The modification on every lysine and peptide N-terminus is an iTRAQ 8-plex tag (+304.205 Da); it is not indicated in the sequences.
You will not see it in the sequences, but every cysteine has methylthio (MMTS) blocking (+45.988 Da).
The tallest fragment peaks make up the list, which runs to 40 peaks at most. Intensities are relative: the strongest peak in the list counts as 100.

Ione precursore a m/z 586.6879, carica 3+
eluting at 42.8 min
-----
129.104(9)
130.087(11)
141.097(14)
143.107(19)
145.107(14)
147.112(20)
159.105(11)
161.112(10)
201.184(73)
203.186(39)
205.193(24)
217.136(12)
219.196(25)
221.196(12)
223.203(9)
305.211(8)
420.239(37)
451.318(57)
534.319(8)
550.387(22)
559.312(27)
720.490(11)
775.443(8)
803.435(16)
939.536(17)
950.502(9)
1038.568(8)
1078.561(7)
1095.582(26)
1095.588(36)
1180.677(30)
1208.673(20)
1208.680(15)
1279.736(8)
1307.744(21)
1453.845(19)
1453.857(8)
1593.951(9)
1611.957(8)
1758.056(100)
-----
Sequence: DRPFFAGLVK (prob. 0.99)
Calculated monoisotopic mass: 1757.0449 Da | Bonds covered: 5 of 9 | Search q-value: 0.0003 | Precursor neutral mass: 1757.042 Da | Stretches of unproven order: R2-A6
Fragment matches:
-----
129.104(9) [?]
130.087(11) [?]
141.097(14) [?]
143.107(19) [?]
145.107(14) [?]
147.112(20) [?]
159.105(11) [?]
161.112(10) [?]
201.184(73) [?]
203.186(39) [?]
205.193(24) [?]
217.136(12) [?]
219.196(25) [?]
221.196(12) [?]
223.203(9) [?]
305.211(8) [cleaved tag]
420.239(37) [b1]
451.318(57) [y1]
534.319(8) [?]
550.387(22) [y2]
559.312(27) [b2-NH3]
720.490(11) [y4]
775.443(8) [?]
803.435(16) [b4-NH3]
939.536(17) [?]
950.502(9) [b5-NH3]
1038.568(8) [b6]
1078.561(7) [b7-NH3]
1095.582(26) [?]
1095.588(36) [b7]
1180.677(30) [a8]
1208.673(20) [b8]
1208.680(15) [?]
1279.736(8) [?]
1307.744(21) [b9]
1453.845(19) [?]
1453.857(8) [?]
1593.951(9) [?]
1611.957(8) [?]
1758.056(100) [p]
-----

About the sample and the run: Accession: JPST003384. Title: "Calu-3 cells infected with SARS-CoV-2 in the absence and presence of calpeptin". The biological source of the sample is Homo sapiens. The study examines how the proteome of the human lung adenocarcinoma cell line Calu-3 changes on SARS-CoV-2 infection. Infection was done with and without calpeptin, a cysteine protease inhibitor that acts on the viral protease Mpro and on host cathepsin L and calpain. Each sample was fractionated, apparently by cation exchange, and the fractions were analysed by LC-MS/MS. The sample: strain: Calu-3; material: cells. Digested with trypsin. Instrument of acquisition: TripleTOF 5600.